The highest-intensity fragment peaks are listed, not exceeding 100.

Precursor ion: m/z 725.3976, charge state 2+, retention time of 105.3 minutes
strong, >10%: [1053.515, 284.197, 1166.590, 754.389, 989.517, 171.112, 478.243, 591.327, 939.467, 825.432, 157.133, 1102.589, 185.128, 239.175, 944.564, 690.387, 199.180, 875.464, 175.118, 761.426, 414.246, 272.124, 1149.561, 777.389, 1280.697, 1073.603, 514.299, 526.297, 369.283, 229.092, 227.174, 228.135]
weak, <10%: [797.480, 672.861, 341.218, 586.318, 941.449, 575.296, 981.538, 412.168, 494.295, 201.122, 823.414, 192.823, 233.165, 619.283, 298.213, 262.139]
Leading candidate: VAIINNAYLGM(ox)VR (almost certain)
PTMs: oxidation on M11; Theoretical neutral mass: 1448.7810 Da; Precursor error: -0.2 ppm; Backbone bonds with an ion: 9 of 12; Source protein: Acetolactate synthase (ilvB, O66759); Position in protein: 473-485; Species: Aquifex aeolicus
Peak labels:
m/z 175.118: y1
m/z 478.243: y4
m/z 591.327: y5
m/z 754.389: y6
m/z 825.432: y7
m/z 939.467: y8
m/z 1053.515: y9
m/z 1166.590: y10
m/z 171.112: b2
m/z 284.197: b3
m/z 414.246: y4-CH4SO
m/z 690.387: y6-CH4SO
m/z 761.426: y7-CH4SO
m/z 989.517: y9-CH4SO
m/z 1102.589: y10-CH4SO
m/z 1149.561: y10-NH3
m/z 494.295: b5-NH3
m/z 157.133: int(AI-CO)
m/z 185.128: int(AI)
m/z 199.180: int(II-CO)
m/z 227.174: int(II)
m/z 228.135: int(IN)
m/z 229.092: int(NN)
m/z 298.213: int(AII)
m/z 341.218: int(IIN)

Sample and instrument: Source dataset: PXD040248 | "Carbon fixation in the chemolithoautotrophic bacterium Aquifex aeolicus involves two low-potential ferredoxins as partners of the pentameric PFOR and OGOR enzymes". The sample was prepared from Aquifex aeolicus. Digestion enzyme: trypsin. Measured on Q Exactive (HCD).